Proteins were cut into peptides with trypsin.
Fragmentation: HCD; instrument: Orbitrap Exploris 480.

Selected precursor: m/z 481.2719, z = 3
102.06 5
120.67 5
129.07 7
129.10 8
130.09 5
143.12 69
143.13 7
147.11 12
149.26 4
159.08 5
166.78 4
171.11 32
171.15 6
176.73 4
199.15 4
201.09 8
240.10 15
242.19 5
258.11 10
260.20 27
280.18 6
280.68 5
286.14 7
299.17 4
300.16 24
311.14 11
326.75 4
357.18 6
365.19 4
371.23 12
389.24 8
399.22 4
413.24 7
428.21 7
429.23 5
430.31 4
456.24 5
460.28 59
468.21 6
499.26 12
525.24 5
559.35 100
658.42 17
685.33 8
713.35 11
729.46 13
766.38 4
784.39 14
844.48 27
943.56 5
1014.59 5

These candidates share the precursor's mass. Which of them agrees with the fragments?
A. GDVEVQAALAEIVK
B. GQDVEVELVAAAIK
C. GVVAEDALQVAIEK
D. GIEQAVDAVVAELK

D - GIEQAVDAVVAELK. How many b and y ions match? 3 for A, 2 for B, 6 for C and 17 for D.

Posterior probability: 99%
Fragment ions: 102.06 imm E, 129.10 y1-H2O, 130.09 y1-NH3, 143.12 a2, 147.11 y1, 171.11 b2, 171.15 internal VV-CO, 199.15 internal VV, 201.09 internal AE, 240.10 internal EQ-H2O, 242.19 y2-H2O, 258.11 internal EQ, 260.20 y2, 280.18 y5++, 286.14 internal AVD, 299.17 internal QAV, 300.16 b3, 371.23 y3-H2O, 389.24 y3, 399.22 internal VVAE, 413.24 internal VAEL, 428.21 b4, 460.28 y4, 499.26 b5, 559.35 y5, 658.42 y6, 713.35 b7, 729.46 y7, 766.38 b8-H2O, 784.39 b8, 844.48 y8, 943.56 y9, 1014.59 y10